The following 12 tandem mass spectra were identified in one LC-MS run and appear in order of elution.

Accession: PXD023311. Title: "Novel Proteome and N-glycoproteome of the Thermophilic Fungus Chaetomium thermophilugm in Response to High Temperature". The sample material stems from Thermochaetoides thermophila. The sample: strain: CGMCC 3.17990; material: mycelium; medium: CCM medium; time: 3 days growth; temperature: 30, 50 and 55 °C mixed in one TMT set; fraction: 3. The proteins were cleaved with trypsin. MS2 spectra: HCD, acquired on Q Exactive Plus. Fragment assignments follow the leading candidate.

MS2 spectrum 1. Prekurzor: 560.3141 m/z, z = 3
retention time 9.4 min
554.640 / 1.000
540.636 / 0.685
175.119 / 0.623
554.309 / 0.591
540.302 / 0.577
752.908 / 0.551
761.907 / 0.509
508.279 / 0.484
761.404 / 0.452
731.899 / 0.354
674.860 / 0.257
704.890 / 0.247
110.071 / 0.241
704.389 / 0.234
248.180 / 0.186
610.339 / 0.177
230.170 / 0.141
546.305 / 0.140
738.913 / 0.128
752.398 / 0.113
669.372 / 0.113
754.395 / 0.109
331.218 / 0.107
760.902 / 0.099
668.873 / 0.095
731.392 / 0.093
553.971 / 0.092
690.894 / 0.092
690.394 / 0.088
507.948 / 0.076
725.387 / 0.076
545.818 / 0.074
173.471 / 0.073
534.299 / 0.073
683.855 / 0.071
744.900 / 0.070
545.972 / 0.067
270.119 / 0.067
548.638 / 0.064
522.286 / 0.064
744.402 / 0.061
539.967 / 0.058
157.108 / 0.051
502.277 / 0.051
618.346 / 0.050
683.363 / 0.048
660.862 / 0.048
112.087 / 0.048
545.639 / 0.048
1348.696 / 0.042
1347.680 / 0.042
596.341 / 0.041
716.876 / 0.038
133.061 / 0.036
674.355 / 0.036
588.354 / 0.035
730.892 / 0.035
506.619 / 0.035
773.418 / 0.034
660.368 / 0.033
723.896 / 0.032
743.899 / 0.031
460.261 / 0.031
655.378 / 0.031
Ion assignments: y(1) = 175.12, y(3) = 460.26, b(1) = 331.22, b(5)++ = 545.82, b(6)++ = 610.34, b(7)++ = 674.86, b(8)++ = 752.91, y(1)-H2O = 157.11, b(8)-H2O++ = 743.90, b(8)-NH3++ = 744.40, p-H2O+++ = 554.31, p-NH3+++ = 554.64, R-NH3 immonium = 112.09, tag ion = 230.17, b(8)-NH3++ 13C = 744.90
First choice: [TMT6plex]-TWSK[TMT6plex]EEERR (confidence 98%)
Error: +0.0 ppm; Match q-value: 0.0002; Organism: Chaetomium thermophilum; Residues whose order the peaks leave open: W2-E5

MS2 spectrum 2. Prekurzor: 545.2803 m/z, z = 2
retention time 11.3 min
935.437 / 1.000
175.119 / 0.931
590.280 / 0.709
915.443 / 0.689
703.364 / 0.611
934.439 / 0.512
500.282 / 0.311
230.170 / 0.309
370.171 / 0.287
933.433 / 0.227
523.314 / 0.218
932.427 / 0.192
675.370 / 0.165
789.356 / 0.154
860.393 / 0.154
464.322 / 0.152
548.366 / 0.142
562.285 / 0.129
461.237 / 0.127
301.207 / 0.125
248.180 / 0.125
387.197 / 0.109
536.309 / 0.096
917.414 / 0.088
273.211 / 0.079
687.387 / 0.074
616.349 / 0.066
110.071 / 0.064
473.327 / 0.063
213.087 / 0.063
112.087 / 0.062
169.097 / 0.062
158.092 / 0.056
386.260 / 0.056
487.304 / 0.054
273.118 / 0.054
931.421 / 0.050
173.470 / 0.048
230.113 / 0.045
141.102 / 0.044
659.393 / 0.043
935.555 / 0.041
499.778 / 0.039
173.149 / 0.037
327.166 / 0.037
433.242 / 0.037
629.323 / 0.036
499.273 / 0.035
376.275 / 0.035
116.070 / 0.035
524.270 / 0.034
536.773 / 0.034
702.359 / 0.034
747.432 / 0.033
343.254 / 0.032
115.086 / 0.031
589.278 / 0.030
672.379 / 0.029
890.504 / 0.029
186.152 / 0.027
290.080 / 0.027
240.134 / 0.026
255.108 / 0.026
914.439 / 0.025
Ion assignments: y(1) = 175.12, y(3) = 387.20, y(4) = 500.28, y(5) = 629.32, y(6) = 789.36, b(1) = 301.21, b(2) = 461.24, b(3) = 590.28, b(4) = 703.36, b(6) = 915.44, y(1)-NH3 = 158.09, y(2)-NH3 = 273.12, y(3)-NH3 = 370.17, a(1) = 273.21, a(2) = 433.24, a(3) = 562.29, a(4) = 675.37, p-NH3++ = 536.77, internal PD = 213.09, internal C[Carbamidomethyl]E = 290.08, R-NH3 immonium = 112.09, tag ion = 230.17
First choice: [TMT6plex]-AC[Carbamidomethyl]ELPDR (confidence 99%)
Error: -2.5 ppm; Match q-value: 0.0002; Organism: Chaetomium thermophilum; Residues whose order the peaks leave open: P5-D6

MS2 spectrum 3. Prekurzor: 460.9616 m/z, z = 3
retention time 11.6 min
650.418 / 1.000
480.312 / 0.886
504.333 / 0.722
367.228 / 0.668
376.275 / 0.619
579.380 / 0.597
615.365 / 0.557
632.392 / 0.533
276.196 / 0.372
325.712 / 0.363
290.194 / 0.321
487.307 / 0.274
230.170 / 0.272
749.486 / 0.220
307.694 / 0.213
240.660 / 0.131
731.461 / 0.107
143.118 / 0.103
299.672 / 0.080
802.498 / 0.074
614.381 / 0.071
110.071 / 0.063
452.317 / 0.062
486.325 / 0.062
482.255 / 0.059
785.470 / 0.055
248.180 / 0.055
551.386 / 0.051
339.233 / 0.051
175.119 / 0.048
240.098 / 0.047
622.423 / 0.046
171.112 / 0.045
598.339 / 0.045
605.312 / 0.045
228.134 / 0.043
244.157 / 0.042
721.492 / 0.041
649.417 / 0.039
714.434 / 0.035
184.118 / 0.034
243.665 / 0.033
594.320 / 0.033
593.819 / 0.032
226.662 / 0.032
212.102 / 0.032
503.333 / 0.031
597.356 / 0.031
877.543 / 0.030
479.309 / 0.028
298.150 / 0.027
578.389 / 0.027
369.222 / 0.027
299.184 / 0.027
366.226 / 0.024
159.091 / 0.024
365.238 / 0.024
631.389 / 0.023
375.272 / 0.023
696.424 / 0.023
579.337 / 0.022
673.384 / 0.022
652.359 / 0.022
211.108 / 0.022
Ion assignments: y(1) = 376.28, y(2) = 504.33, y(3) = 632.39, y(4) = 731.46, y(5) = 802.50, b(1) = 367.23, b(1)++ = 184.12, b(2) = 480.31, b(2)++ = 240.66, b(3) = 579.38, b(3)++ = 290.19, b(4) = 650.42, b(4)++ = 325.71, b(5) = 749.49, b(6) = 877.54, y(2)-H2O = 486.33, y(2)-NH3 = 487.31, y(2)-NH3++ = 244.16, y(3)-H2O = 614.38, y(3)-NH3 = 615.37, y(4)-NH3 = 714.43, y(5)-NH3 = 785.47, a(1) = 339.23, a(2) = 452.32, a(3) = 551.39, a(4) = 622.42, a(5) = 721.49, internal VA-CO = 143.12, internal VA = 171.11, internal VQ = 228.13, H immonium = 110.07, tag ion = 230.17
First choice: [TMT6plex]-HLVAVQQK[TMT6plex] (confidence 99%)
Error: -1.8 ppm; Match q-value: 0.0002; Organism: Chaetomium thermophilum; Residues whose order the peaks leave open: none

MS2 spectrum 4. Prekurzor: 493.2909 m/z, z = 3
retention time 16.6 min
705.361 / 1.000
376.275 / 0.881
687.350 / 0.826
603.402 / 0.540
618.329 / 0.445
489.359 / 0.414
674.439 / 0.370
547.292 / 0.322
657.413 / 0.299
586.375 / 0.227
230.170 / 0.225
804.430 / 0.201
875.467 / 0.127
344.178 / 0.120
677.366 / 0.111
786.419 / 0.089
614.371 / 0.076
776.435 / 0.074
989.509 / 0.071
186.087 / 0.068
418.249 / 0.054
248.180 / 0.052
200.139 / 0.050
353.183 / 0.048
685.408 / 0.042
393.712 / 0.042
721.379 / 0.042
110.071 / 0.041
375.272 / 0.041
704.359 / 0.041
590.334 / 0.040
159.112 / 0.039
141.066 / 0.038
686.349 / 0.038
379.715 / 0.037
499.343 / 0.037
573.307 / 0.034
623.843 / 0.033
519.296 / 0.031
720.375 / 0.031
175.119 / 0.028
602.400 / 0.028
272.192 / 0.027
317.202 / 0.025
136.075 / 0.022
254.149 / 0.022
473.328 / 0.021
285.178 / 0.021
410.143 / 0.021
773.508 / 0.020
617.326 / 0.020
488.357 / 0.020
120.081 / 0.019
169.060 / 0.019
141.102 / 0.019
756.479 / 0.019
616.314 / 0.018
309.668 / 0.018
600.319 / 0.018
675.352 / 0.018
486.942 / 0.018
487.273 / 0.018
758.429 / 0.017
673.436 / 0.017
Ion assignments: y(1) = 376.28, y(2) = 489.36, y(3) = 603.40, y(4) = 674.44, y(5) = 773.51, b(1) = 317.20, b(2) = 418.25, b(3) = 547.29, b(4) = 618.33, b(5) = 705.36, b(6) = 804.43, b(7) = 875.47, b(8) = 989.51, y(3)-NH3 = 586.38, y(4)-NH3 = 657.41, y(5)-NH3 = 756.48, b(4)-H2O = 600.32, b(5)-H2O = 687.35, b(6)-H2O = 786.42, a(3) = 519.30, a(4) = 590.33, a(5) = 677.37, a(6) = 776.44, internal AN = 186.09, tag ion = 230.17
First choice: [TMT6plex]-STEASVANLK[TMT6plex] (confidence 99%)
Error: -3.0 ppm; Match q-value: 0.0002; Organism: Chaetomium thermophilum; Residues whose order the peaks leave open: none

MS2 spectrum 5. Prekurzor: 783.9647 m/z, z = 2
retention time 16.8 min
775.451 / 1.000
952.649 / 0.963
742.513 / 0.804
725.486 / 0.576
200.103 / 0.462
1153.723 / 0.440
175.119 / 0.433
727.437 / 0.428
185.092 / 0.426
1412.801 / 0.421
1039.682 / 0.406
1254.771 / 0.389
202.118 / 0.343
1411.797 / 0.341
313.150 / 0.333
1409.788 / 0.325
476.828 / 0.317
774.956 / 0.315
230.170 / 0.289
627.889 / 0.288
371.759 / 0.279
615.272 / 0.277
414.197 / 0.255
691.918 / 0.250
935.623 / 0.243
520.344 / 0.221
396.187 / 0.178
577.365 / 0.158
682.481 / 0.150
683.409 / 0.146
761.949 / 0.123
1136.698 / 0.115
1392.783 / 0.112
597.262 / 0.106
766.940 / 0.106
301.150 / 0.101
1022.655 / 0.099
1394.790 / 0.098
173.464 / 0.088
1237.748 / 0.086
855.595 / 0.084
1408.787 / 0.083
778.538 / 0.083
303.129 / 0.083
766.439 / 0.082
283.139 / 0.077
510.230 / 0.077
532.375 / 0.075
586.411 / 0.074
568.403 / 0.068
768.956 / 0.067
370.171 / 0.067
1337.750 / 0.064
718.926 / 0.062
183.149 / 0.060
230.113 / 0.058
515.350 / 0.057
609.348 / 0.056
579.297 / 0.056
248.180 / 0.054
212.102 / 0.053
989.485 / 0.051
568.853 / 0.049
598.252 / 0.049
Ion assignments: y(1) = 175.12, y(2) = 532.38, y(4) = 742.51, y(5) = 855.60, y(6) = 952.65, y(6)++ = 476.83, y(7) = 1039.68, y(7)++ = 520.34, y(8) = 1153.72, y(8)++ = 577.37, y(9) = 1254.77, y(9)++ = 627.89, y(10)++ = 691.92, y(11)++ = 727.44, b(2) = 185.09, b(3) = 313.15, b(4) = 414.20, b(6) = 615.27, y(2)-NH3 = 515.35, y(4)-NH3 = 725.49, y(6)-NH3 = 935.62, y(7)-NH3 = 1022.66, y(8)-NH3 = 1136.70, y(8)-NH3++ = 568.85, y(9)-NH3 = 1237.75, y(10)-NH3++ = 683.41, y(11)-NH3++ = 718.93, b(4)-H2O = 396.19, b(5)-H2O = 510.23, b(6)-H2O = 597.26, p-H2O++ = 774.96, p-NH3++ = 775.45, internal AQ = 200.10, internal QT-CO = 202.12, internal QT-H2O = 212.10, internal QT = 230.11, internal AQT-H2O = 283.14, internal AQT = 301.15, internal TNS = 303.13, internal PLK[TMT6plex] = 568.40, internal PIPLK[TMT6plex] = 778.54, tag ion = 230.17
First choice: [Acetyl]-AAQTNSPIPLK[TMT6plex]R (confidence 90%)
Error: +3.6 ppm; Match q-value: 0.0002; Organism: Chaetomium thermophilum; Residues whose order the peaks leave open: P9-L10

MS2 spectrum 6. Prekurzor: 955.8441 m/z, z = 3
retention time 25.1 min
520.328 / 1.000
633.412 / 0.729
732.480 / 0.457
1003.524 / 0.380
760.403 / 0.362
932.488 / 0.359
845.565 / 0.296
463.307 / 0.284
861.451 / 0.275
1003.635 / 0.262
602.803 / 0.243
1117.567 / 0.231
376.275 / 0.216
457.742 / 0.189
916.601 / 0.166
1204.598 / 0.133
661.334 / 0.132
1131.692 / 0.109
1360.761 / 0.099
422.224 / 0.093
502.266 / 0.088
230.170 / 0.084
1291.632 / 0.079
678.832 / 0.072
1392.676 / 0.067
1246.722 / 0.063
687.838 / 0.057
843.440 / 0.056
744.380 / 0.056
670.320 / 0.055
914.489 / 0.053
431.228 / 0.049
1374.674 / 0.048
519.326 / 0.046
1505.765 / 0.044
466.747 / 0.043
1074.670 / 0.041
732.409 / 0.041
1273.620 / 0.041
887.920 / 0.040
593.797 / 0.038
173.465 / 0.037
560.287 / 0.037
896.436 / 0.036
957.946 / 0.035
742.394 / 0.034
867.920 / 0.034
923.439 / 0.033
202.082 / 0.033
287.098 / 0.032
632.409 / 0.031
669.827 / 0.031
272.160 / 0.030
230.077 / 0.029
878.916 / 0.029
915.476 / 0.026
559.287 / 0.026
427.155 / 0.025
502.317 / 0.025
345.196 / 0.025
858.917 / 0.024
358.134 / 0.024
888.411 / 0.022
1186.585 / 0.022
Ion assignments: y(1) = 376.28, y(2) = 463.31, y(3) = 520.33, y(4) = 633.41, y(5) = 732.48, y(6) = 845.57, y(7) = 916.60, y(8) = 1003.64, y(8)++ = 502.32, y(9) = 1074.67, y(10) = 1131.69, y(11) = 1246.72, y(12) = 1360.76, b(1) = 345.20, b(4) = 560.29, b(5) = 661.33, b(6) = 760.40, b(7) = 861.45, b(8) = 932.49, b(9) = 1003.52, b(10) = 1117.57, b(11) = 1204.60, b(12) = 1291.63, b(13) = 1392.68, b(14) = 1505.77, b(6)-H2O = 742.39, b(7)-H2O = 843.44, b(11)-H2O = 1186.59, b(12)-H2O = 1273.62, b(13)-H2O = 1374.67, a(6) = 732.41, internal NS = 202.08, internal ND = 230.08, internal VTA = 272.16, internal NDG = 287.10, internal NDGA = 358.13, tag ion = 230.17
First choice: [TMT6plex]-DGTGTVTAANSSTLNDGASALVLGSK[TMT6plex] (confidence 99%)
Error: -1.0 ppm; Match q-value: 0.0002; Organism: Chaetomium thermophilum; Residues whose order the peaks leave open: G2-G4

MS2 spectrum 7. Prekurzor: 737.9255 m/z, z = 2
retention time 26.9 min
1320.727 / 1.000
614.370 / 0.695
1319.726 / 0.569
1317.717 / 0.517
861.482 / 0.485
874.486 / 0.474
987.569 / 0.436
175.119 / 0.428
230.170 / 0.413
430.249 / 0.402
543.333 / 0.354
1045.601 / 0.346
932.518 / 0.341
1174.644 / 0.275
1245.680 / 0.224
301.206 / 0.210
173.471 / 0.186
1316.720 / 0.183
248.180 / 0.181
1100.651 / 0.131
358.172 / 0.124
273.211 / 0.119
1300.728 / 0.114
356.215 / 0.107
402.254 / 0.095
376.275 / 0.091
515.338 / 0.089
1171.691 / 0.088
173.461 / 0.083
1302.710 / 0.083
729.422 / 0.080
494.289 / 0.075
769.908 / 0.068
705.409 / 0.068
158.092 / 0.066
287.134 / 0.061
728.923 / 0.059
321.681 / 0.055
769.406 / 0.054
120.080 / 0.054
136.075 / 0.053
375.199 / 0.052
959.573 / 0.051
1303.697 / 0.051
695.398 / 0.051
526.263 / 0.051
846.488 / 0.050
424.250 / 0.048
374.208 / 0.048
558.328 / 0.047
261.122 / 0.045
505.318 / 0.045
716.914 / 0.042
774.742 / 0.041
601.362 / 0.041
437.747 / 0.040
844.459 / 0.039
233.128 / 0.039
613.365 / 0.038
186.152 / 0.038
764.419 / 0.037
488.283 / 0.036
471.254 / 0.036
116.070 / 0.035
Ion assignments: y(1) = 175.12, y(3) = 375.20, y(4) = 488.28, y(5) = 601.36, y(7) = 861.48, y(8) = 932.52, y(9) = 1045.60, y(10) = 1174.64, b(1) = 301.21, b(2) = 430.25, b(3) = 543.33, b(4) = 614.37, b(6) = 874.49, b(7) = 987.57, b(8) = 1100.65, b(9) = 1171.69, b(10) = 1300.73, y(1)-NH3 = 158.09, y(2)-NH3 = 287.13, y(3)-NH3 = 358.17, y(4)-NH3 = 471.25, y(6)-NH3++ = 374.21, y(7)-NH3 = 844.46, a(1) = 273.21, a(2) = 402.25, a(3) = 515.34, a(6) = 846.49, a(7) = 959.57, p-H2O++ = 728.92, internal PY-CO = 233.13, internal PY = 261.12, internal PYLIA = 558.33, Y immonium = 136.08, tag ion = 230.17, p-H2O++ 13C = 729.42
First choice: [TMT6plex]-AELAPYLIAER (confidence 99%)
Error: -2.0 ppm; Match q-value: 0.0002; Organism: Chaetomium thermophilum; Residues whose order the peaks leave open: P5-Y6

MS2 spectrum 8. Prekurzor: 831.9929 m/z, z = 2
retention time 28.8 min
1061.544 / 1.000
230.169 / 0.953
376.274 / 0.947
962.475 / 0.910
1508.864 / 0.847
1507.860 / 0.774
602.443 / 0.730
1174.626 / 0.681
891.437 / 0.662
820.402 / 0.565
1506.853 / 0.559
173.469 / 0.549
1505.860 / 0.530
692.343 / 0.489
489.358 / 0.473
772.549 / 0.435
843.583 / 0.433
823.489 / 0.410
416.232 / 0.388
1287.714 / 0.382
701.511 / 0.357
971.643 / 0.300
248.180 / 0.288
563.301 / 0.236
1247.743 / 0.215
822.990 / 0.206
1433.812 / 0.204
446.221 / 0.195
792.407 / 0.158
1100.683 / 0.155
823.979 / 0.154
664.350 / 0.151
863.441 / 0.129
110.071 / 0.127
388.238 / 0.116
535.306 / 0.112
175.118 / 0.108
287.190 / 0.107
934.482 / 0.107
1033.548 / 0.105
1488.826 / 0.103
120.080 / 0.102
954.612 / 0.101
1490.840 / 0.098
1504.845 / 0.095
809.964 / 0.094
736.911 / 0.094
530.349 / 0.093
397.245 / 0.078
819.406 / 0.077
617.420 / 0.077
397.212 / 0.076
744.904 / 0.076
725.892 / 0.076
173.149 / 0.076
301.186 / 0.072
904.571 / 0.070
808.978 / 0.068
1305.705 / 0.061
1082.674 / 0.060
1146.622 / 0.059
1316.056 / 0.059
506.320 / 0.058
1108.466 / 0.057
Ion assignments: y(1) = 376.27, y(2) = 489.36, y(3) = 602.44, y(4) = 701.51, y(5) = 772.55, y(6) = 843.58, y(7) = 971.64, y(8) = 1100.68, y(9) = 1247.74, b(1) = 287.19, b(2) = 416.23, b(3) = 563.30, b(4) = 692.34, b(5) = 820.40, b(6) = 891.44, b(7) = 962.48, b(8) = 1061.54, b(9) = 1174.63, b(10) = 1287.71, y(7)-NH3 = 954.61, y(8)-H2O = 1082.67, a(2) = 388.24, a(3) = 535.31, a(4) = 664.35, a(5) = 792.41, a(6) = 863.44, a(7) = 934.48, a(8) = 1033.55, p-H2O++ = 822.99, F immonium = 120.08, tag ion = 230.17
First choice: [TMT6plex]-GEFEQAAVLLK[TMT6plex] (confidence 99%)
Error: -2.7 ppm; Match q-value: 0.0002; Organism: Chaetomium thermophilum; Residues whose order the peaks leave open: none

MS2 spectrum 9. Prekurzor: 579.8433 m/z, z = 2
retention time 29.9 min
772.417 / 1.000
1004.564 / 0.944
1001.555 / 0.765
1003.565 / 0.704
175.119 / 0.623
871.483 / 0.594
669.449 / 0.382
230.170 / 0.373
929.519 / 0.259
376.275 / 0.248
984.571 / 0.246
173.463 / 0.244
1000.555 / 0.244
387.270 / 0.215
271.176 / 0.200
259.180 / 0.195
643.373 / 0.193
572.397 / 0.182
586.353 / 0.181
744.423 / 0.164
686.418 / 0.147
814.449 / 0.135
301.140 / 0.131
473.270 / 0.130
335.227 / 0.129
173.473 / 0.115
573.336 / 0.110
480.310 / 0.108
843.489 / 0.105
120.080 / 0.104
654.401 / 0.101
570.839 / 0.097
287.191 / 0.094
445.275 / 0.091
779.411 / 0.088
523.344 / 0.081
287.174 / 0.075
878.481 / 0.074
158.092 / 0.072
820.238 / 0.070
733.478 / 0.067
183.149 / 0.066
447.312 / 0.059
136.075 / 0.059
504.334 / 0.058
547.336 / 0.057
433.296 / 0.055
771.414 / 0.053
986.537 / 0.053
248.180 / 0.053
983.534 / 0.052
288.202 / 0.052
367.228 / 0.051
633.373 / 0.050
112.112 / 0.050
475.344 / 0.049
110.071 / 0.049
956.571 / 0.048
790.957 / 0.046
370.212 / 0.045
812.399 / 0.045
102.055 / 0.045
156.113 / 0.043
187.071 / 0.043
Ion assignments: y(1) = 175.12, y(2) = 288.20, y(3) = 387.27, y(5) = 573.34, y(5)++ = 287.17, y(6) = 686.42, b(1) = 287.19, b(2) = 473.27, b(3) = 586.35, b(4) = 643.37, b(5) = 772.42, b(6) = 871.48, b(7) = 984.57, y(1)-NH3 = 158.09, y(2)-NH3 = 271.18, a(2) = 445.28, a(5) = 744.42, a(6) = 843.49, a(7) = 956.57, p-H2O++ = 570.84, E immonium = 102.06, tag ion = 230.17
First choice: [TMT6plex]-GWLGEVLR (confidence 99%)
Error: -3.4 ppm; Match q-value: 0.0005; Organism: Chaetomium thermophilum; Residues whose order the peaks leave open: none

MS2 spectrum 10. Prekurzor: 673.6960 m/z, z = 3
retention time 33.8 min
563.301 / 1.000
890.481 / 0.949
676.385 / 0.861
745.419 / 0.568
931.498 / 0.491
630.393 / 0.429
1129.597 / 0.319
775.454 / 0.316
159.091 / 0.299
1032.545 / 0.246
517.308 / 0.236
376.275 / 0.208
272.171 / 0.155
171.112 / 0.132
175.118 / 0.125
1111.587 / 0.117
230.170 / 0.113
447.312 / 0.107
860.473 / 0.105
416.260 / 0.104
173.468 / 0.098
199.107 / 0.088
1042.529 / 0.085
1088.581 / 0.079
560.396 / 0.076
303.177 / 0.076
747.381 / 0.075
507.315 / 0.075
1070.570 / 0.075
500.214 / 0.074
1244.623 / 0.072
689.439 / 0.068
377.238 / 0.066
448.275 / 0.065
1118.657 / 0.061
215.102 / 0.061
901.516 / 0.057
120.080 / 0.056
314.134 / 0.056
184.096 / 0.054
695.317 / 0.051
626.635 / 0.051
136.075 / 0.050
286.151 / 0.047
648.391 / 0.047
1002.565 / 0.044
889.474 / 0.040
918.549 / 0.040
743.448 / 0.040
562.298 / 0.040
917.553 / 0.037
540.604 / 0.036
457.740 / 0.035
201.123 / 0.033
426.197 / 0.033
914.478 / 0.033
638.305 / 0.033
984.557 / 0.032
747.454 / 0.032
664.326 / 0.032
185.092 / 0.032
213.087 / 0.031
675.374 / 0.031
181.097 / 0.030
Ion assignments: y(1) = 175.12, y(2) = 303.18, y(3) = 416.26, y(4) = 517.31, y(5) = 630.39, y(6) = 745.42, y(7) = 931.50, y(8) = 1032.55, y(9) = 1129.60, y(10) = 1244.62, b(1) = 377.24, b(2) = 448.28, b(3) = 563.30, b(4) = 676.39, b(5) = 775.45, b(6) = 890.48, b(8) = 1088.58, y(2)-NH3 = 286.15, y(7)-NH3 = 914.48, y(7)-NH3++ = 457.74, y(9)-H2O = 1111.59, b(8)-H2O = 1070.57, a(4) = 648.39, a(5) = 747.45, internal PT-CO = 171.11, internal PT-H2O = 181.10, internal DP-CO = 185.09, internal PT = 199.11, internal DP = 213.09, internal VD = 215.10, internal DPT = 314.13, internal DPTW = 500.21, F immonium = 120.08, W immonium = 159.09, tag ion = 230.17
First choice: [TMT6plex]-FADIVDPTWDLTLQR (confidence 99%)
Error: -0.7 ppm; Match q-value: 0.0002; Organism: Chaetomium thermophilum; Residues whose order the peaks leave open: none

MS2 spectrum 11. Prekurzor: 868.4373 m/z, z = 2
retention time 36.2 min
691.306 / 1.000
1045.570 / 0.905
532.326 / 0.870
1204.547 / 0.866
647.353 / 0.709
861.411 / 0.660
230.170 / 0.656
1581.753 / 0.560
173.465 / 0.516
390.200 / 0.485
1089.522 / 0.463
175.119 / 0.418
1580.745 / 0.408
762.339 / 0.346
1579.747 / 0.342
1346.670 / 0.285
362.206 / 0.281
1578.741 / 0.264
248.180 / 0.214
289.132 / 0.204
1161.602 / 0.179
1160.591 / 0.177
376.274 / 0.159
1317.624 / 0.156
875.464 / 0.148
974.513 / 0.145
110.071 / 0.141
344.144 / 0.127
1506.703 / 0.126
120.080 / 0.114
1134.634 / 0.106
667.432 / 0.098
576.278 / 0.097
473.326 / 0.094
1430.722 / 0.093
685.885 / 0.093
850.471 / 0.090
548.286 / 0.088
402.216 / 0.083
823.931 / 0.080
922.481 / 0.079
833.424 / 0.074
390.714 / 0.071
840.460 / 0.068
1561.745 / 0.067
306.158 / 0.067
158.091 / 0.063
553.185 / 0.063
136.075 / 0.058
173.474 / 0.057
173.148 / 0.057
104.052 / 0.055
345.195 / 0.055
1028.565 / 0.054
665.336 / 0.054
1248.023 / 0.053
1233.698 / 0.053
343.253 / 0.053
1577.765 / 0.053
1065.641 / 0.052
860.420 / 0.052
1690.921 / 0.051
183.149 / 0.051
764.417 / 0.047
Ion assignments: y(1) = 175.12, y(2) = 306.16, y(4) = 532.33, y(5) = 647.35, y(7) = 875.46, y(9) = 1045.57, y(10) = 1160.59, y(11) = 1346.67, b(1) = 390.20, b(2) = 576.28, b(3) = 691.31, b(4) = 762.34, b(5) = 861.41, b(7) = 1089.52, b(8) = 1204.55, b(9) = 1317.62, b(10) = 1430.72, b(11) = 1561.75, y(1)-NH3 = 158.09, y(2)-NH3 = 289.13, y(3)-NH3 = 402.22, a(1) = 362.21, a(2) = 548.29, internal IDD = 344.14, M immonium = 104.05, tag ion = 230.17, y(10) 13C = 1161.60
First choice: [TMT6plex]-C[Carbamidomethyl]WDAVIDDLLMR (confidence 99%)
Error: -2.0 ppm; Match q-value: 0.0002; Organism: Chaetomium thermophilum; Residues whose order the peaks leave open: I6-D7

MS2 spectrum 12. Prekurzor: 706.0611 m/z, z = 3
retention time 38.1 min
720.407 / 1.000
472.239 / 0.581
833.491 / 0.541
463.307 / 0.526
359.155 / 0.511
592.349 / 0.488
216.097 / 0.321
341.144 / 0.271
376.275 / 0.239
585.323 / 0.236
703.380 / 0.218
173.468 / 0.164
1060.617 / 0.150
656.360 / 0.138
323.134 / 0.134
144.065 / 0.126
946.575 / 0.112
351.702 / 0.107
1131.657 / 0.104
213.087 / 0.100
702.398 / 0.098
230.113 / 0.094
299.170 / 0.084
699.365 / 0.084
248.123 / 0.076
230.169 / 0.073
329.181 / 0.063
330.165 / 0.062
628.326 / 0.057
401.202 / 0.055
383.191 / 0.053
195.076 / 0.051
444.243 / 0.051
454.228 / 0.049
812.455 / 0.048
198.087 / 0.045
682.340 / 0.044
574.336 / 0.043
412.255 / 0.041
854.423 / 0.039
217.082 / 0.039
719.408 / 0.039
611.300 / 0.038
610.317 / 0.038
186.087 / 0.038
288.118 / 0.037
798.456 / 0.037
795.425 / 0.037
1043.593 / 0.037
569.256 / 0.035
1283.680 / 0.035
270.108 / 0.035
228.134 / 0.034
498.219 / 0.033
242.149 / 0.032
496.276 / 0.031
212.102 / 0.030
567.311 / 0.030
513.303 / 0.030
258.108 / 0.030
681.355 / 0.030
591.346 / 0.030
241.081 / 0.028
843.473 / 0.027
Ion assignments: y(1) = 376.28, y(2) = 463.31, y(3) = 592.35, y(4) = 720.41, y(5) = 833.49, y(6) = 946.58, y(7) = 1060.62, y(8) = 1131.66, b(1) = 144.07, b(3) = 359.16, b(4) = 472.24, b(5) = 585.32, b(6) = 656.36, b(12) = 1283.68, y(3)-H2O = 574.34, y(4)-H2O = 702.40, y(4)-NH3 = 703.38, y(4)-H2O++ = 351.70, y(7)-NH3 = 1043.59, b(2)-H2O = 213.09, b(3)-H2O = 341.14, b(4)-H2O = 454.23, b(5)-H2O = 567.31, b(8)-H2O = 854.42, a(4) = 444.24, internal AN = 186.09, internal SQ-H2O = 198.09, internal SQ = 216.10, internal SE = 217.08, internal NL = 228.13, internal QE-CO = 230.11, internal QL = 242.15, internal QE = 258.11, internal ASE-H2O = 270.11, internal ASE = 288.12, internal LAN = 299.17, internal SQL = 329.18, internal SEL = 330.17, internal LASE = 401.20, internal LANL = 412.26, tag ion = 230.17
First choice: [Acetyl]-TSQLLASELANLIQESK[TMT6plex] (confidence 99%)
Error: -0.5 ppm; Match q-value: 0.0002; Organism: Chaetomium thermophilum; Residues whose order the peaks leave open: S2-Q3, S7-L9